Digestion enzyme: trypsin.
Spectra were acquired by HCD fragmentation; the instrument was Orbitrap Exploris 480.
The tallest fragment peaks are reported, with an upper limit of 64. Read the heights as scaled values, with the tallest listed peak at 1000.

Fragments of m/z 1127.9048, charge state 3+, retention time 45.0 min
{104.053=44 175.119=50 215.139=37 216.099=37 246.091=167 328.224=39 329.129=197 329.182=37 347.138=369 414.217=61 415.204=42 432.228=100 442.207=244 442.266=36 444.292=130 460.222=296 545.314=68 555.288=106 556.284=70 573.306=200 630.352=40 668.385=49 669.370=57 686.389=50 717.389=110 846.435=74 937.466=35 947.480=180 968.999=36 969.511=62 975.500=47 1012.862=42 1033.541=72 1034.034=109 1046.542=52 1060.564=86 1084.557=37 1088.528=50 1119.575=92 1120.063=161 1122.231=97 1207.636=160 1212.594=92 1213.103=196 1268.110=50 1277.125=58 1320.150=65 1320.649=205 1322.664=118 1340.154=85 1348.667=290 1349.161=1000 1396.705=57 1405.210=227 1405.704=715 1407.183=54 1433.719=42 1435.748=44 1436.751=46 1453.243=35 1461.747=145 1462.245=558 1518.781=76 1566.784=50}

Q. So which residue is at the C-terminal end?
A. Arginine (R).

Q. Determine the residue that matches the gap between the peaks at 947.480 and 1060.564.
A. With a residue mass of 113.084, leucine or isoleucine (L/I) matches the gap of 113.084.

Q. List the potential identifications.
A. MNTIIIGSQWGDEGKGKMIDFLTESADVVAR [0.99]

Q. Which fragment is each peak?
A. 104.053 imm M | 175.119 y1 | 215.139 internal TI | 216.099 internal NT | 246.091 b2 | 328.224 internal TII | 329.129 b3-H2O | 329.182 internal NTI | 347.138 b3 | 415.204 y8-NH3^2 | 432.228 a4 | 442.207 b4-H2O | 442.266 internal NTII | 444.292 y4 | 460.222 b4 | 545.314 a5 | 555.288 b5-H2O | 556.284 b5-NH3 | 573.306 b5 | 630.352 y6 | 668.385 b6-H2O | 669.370 b6-NH3 | 686.389 b6 | 717.389 y7 | 846.435 y8 | 947.480 y9 | 968.999 y18^2 | 1033.541 y19^2 | 1034.034 y19^2 13C | 1060.564 y10 | 1119.575 y21^2 | 1122.231 prec-NH3^3 | 1207.636 y11 | 1212.594 y22^2 | 1213.103 y22^2 13C | 1268.110 y23-NH3^2 | 1320.150 y24^2 | 1322.664 y12 | 1340.154 y25-NH3^2 | 1348.667 y25^2 | 1396.705 y26-NH3^2 | 1405.210 y26^2 | 1405.704 y26^2 13C | 1435.748 y13 | 1436.751 y13 13C | 1453.243 y27-NH3^2 | 1461.747 y27^2 | 1566.784 y14

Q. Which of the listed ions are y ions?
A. y1, y4, y6, y7, y8, y9, y10, y11, y12, y13, y14, y18, y19, y21, y22, y24, y25, y26 and y27.

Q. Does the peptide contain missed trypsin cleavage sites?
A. Total missed: 2 (after K15 and K17).

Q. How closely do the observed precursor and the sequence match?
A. Theory gives m/z 1127.8988; the error is then +5.4 ppm.

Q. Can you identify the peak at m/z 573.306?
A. The identity of the m/z 573.306 peak is b5: the first 5 residues (MNTII), charge 1+.